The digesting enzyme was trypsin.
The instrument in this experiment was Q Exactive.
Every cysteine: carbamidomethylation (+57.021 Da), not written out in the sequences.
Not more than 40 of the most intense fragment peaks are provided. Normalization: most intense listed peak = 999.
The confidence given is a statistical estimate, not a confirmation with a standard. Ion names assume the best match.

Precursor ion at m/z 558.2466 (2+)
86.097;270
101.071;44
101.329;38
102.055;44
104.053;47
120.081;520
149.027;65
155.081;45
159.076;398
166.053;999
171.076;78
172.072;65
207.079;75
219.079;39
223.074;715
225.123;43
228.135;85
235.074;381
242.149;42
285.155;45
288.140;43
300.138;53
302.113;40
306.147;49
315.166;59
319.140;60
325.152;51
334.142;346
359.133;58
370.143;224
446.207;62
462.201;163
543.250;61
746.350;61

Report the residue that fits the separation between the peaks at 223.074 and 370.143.
The distance between the peaks is 147.069, which fits the residue mass of phenylalanine (F), 147.068.

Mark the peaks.
166.053: y_1
223.074: y_2
120.081: imm F
159.076: y_2-CH4SO
235.074: b_2
334.142: b_3
86.097: imm L/I
370.143: y_3
462.201: b_4
228.135: internal-VQ
171.076: b_2-CH4SO
207.079: a_2
172.072: internal-GN
746.350: b_7
319.140: internal-GNF
315.166: internal-SVQ
306.147: a_3
104.053: imm M
285.155: internal-LGN
102.055: y_1-CH4SO
101.071: imm Q
242.149: internal-QL

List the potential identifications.
M[Oxidation]SVQLGNFGM[Oxidation]
Reliability: near certain

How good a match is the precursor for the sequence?
m/z calculated: 558.2466. Resulting error: -0.1 ppm.

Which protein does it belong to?
Asporin (ASPN, Q9BXN1), residues 371 to 380.